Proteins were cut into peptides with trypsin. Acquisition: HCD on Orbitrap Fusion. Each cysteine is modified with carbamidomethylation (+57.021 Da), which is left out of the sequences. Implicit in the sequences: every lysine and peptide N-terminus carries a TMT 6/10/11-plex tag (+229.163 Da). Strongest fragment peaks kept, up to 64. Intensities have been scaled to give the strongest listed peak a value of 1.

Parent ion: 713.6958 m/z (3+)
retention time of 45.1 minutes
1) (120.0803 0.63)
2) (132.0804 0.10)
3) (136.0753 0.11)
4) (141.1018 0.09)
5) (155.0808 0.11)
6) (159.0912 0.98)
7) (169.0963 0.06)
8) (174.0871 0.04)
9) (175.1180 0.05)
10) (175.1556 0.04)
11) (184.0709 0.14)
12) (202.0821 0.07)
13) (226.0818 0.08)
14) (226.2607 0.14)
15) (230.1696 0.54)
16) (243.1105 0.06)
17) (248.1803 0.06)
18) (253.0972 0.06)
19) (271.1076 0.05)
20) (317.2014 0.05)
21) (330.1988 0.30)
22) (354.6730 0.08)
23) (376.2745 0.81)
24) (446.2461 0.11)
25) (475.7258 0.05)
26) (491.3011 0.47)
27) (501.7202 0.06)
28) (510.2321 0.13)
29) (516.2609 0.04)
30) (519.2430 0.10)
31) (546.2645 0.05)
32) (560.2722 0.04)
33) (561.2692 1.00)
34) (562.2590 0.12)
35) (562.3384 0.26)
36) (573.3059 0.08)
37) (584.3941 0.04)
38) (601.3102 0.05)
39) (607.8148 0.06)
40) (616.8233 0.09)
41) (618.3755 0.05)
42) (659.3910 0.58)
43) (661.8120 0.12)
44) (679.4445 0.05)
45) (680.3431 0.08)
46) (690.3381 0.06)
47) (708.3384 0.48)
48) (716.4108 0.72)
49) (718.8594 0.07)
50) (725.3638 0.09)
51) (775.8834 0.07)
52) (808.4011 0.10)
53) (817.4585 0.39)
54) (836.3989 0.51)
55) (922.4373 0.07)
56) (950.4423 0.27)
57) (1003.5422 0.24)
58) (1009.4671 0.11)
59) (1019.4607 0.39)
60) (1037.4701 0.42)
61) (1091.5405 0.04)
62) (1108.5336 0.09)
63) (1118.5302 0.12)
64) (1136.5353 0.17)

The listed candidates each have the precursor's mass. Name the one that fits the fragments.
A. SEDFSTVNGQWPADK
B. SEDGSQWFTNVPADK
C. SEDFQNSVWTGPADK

The answer is SEDFQNSVWTGPADK, option C.

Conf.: 0.99
Explained peaks:
F immonium	120.0803
int. PA-CO	141.1018
int. GP	155.0808
W immonium	159.0912
int. PA	169.0963
int. NS-CO	174.0871
int. NS-H2O	184.0709
int. NS	202.0821
whole tag	230.1696
int. QN	243.1105
b1	317.2014
y4^2	330.1988
y1	376.2745
b2	446.2461
y2	491.3011
b3	561.2692
y3	562.3384
y4	659.3910
a4	680.3431
b4	708.3384
y5	716.4108
a5	808.4011
y6	817.4585
b5	836.3989
b6	950.4423
y7	1003.5422
b7-H2O	1019.4607
b7	1037.4701
b8-H2O	1118.5302
b8	1136.5353